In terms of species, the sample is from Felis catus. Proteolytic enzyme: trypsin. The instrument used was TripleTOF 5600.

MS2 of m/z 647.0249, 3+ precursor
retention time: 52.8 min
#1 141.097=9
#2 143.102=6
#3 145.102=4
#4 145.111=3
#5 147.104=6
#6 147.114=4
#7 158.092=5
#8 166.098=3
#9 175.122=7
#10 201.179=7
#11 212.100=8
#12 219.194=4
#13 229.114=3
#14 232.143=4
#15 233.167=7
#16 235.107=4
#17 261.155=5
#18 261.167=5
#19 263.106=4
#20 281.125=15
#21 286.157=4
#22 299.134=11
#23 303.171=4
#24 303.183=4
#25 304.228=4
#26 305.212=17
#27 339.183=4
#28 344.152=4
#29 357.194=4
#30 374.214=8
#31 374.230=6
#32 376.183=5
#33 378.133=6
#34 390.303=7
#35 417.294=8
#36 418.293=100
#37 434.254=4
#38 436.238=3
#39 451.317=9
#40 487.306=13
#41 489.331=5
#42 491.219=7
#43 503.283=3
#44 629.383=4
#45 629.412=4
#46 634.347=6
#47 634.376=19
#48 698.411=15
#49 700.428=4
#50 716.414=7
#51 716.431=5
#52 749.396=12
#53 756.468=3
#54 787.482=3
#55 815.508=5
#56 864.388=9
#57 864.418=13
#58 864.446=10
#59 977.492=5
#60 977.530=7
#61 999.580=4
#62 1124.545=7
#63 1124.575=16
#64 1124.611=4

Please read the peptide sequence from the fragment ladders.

From precursor m/z 647.0249 and charge 3+, the neutral mass comes to 1938.053 Da.

y series from the C-terminal end, starting value H2O + H+ (19.018):
y1 175.122: +156.104 = R
y2 232.143: +57.021 = G
y3 303.183: +71.040 = A
y4 374.214: +71.031 = A
y5 487.306: +113.092 = L/I
y6 634.376: +147.070 = F
y7 749.396: +115.020 = D
y8 864.418: +115.022 = D
y9 977.492: +113.074 = L/I
y10 1124.575: +147.083 = F
Delta mass, final y ion to intact peptide (MH+): 814.49 = a gap of unknown composition

b ladder as read from the N-terminus, with a proton (1.007) as the base:
b1 418.293: +417.286 = L/I with the terminal +304.21
b3 629.383: +211.090 = a gap (could be N + P, in either order)
b4 716.431: +87.048 = S
b5 815.508: +99.077 = V

Together the steps give [+304.2054]-L[211.090]SVFLDDFLAAGR, with each open stretch written as its mass. Leu and Ile weigh the same, so both are written L.

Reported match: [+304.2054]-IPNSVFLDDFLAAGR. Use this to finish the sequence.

Gap 211.090 -> PN (211.096)
Its calculated mass is 1938.052 Da, and the precursor gives 1938.053.

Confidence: 99%
Fragment annotation:
175.122 y1
232.143 y2
303.183 y3
374.214 y4
487.306 y5
634.376 y6
749.396 y7
864.418 y8
977.492 y9
1124.575 y10
418.293 b1
629.383 b3
716.431 b4
815.508 b5
158.092 y1-NH3
286.157 y3-NH3
357.194 y4-NH3
698.411 b4-H2O
390.303 a1
235.107 int DF-CO
263.106 int DF
281.125 int PNS-H2O
299.134 int PNS
378.133 int DDF
491.219 int FLDD
305.212 whole tag